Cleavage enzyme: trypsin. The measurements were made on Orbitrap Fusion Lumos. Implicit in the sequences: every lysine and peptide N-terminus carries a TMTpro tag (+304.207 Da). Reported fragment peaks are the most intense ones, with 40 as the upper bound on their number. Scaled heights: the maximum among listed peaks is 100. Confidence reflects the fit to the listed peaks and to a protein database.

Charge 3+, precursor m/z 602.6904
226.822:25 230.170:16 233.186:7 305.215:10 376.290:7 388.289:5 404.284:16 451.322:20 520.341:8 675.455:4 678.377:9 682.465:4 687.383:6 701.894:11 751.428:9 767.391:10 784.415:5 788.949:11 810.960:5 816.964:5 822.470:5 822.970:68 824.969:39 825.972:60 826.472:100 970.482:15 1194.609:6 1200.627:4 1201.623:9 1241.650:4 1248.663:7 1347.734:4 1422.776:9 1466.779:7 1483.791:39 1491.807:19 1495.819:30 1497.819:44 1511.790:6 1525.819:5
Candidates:
- VKGEW[Dioxidation]DK (40%)
Ions assigned:
226.822:25 [unknown] 230.170:16 [unknown] 233.186:7 [unknown] 305.215:10 [tag ion] 376.290:7 [a1] 388.289:5 [unknown] 404.284:16 [b1] 451.322:20 [y1] 520.341:8 [unknown] 675.455:4 [unknown] 678.377:9 [b6^2] 682.465:4 [unknown] 687.383:6 [unknown] 701.894:11 [y6^2] 751.428:9 [unknown] 767.391:10 [y3-17] 784.415:5 [y3] 788.949:11 [unknown] 810.960:5 [unknown] 816.964:5 [unknown] 822.470:5 [unknown] 822.970:68 [unknown] 824.969:39 [unknown] 825.972:60 [unknown] 826.472:100 [unknown] 970.482:15 [y5] 1194.609:6 [unknown] 1200.627:4 [unknown] 1201.623:9 [unknown] 1241.650:4 [unknown] 1248.663:7 [unknown] 1347.734:4 [unknown] 1422.776:9 [unknown] 1466.779:7 [unknown] 1483.791:39 [unknown] 1491.807:19 [unknown] 1495.819:30 [unknown] 1497.819:44 [unknown] 1511.790:6 [unknown] 1525.819:5 [unknown]